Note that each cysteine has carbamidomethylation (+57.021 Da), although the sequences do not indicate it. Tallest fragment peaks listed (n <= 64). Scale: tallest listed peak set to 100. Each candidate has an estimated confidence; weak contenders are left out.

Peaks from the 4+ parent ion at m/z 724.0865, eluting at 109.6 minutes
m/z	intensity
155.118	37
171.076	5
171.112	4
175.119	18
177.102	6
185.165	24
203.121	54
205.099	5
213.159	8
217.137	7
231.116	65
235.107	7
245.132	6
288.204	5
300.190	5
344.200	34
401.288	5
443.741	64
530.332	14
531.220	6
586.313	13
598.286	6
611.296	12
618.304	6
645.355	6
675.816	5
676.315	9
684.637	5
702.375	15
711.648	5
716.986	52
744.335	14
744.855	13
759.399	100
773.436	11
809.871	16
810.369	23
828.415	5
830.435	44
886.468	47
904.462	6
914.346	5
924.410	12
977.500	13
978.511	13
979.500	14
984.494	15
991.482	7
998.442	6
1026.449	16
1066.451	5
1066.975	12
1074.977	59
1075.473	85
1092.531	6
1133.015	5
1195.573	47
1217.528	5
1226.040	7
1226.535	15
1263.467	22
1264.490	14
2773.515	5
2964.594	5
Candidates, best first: {"VMLVSTNPGFNDMHDSFDPISEERR": "99%"}
Formula: C123H189N35O42S2
Monoisotopic mass: 2892.3171 Da
Mass error: -0.1 ppm
Intensity explained: 58%
Backbone bonds with an ion: 13 of 24
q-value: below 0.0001
From protein: Predicted hydrolase or acyltransferase (Bd3483, Q6MHQ7)
Organism: Bdellovibrio bacteriovorus
Observed mass: 2892.317 Da
Residues whose order the peaks leave open: V1-M2, S5-N7, G9-F10, N11-D12, S16-D18, P19-E22, E23-R24
Peak identities:
175.119: y1
886.468: y7
443.741: y7^2+
618.304: y10^2+
675.816: y11^2+
744.335: y12^2+
809.871: y13^2+
924.410: y15^2+
1026.449: y17^2+
684.637: y17^3+
1074.977: y18^2+
716.986: y18^3+
1226.040: y21^2+
231.116: b2
344.200: b3
1217.528: b22^2+
984.494: y8-17
1066.451: y18-17^2+
203.121: a2
185.165: internal-LV-28
213.159: internal-LV
217.137: internal-ML-28
235.107: internal-SF
245.132: internal-ML
300.190: internal-LVS
531.220: internal-PGFND
810.369: y13^2+ isotope
1075.473: y18^2+ isotope
1226.535: y21^2+ isotope
Apparently also in the isolation window: GFYSRPISATDFAGGDEIIR, 3+, precursor 724.70. Ions: b2 205.099, y2 288.204, y3 401.288, y4 530.332, b5 611.296, y5 645.355, y6 702.375, y7 759.399, y8 830.435, y9 977.500, b9 979.500, y10 1092.531, b11 1195.573

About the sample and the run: Conditions of this sample: organism: Bdellovibrio bacteriovorus; material: cells; extract: whole cell extract; method: Q Exactive, HCD, 120 min gradient. enzyme=trypsin. Ions fragmented via HCD.